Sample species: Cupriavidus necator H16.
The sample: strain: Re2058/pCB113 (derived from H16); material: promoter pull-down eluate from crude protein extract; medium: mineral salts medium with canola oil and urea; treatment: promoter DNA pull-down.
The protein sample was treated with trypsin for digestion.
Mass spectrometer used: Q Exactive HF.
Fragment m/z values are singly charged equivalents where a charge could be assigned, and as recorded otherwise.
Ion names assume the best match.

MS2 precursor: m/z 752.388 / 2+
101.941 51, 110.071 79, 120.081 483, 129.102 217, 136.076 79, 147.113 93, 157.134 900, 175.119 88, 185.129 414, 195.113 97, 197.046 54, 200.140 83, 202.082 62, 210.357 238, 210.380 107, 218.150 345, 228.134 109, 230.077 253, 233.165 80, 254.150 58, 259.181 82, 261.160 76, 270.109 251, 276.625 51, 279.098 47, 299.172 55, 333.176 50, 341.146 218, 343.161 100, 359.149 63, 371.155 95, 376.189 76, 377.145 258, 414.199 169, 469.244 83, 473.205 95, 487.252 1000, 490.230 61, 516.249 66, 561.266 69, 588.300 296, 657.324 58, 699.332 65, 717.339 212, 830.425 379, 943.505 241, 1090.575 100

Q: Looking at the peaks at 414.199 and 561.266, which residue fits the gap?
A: Observed difference: 147.067. Matching residue: phenylalanine (F). Residue mass: 147.068.

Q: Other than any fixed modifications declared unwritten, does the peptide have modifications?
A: No.

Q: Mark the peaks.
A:
* 147.11 = y1 +K
* 218.15 = y2 +A
* 333.18 = y3 +D
* 487.25 = y5 +PG
* 588.30 = y6 +T
* 717.34 = y7 +E
* 830.43 = y8 +L
* 943.51 = y9 +L
* 1090.58 = y10 +F
* 185.13 = b2 +AL
* 299.17 = b3 +N
* 414.20 = b4 +D
* 561.27 = b5 +F
* 129.10 = y1-H2O
* 200.14 = y2-H2O
* 469.24 = y5-H2O
* 699.33 = y7-H2O
* 657.32 = b6-NH3
* 157.13 = a2
* 202.08 = internal ND-CO
* 228.13 = internal LN
* 230.08 = internal ND
* 233.17 = internal FL-CO
* 261.16 = internal FL
* 270.11 = internal PGD
* 341.15 = internal PGDA
* 343.16 = internal LND
* 371.16 = internal TPGD
* 376.19 = internal DFL
* 377.15 = internal NDF
* 490.23 = internal LNDF
* 120.08 = imm F

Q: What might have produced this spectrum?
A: ALNDFLLETPGDAK
Estimated probability: 0.99
Close rivals: none found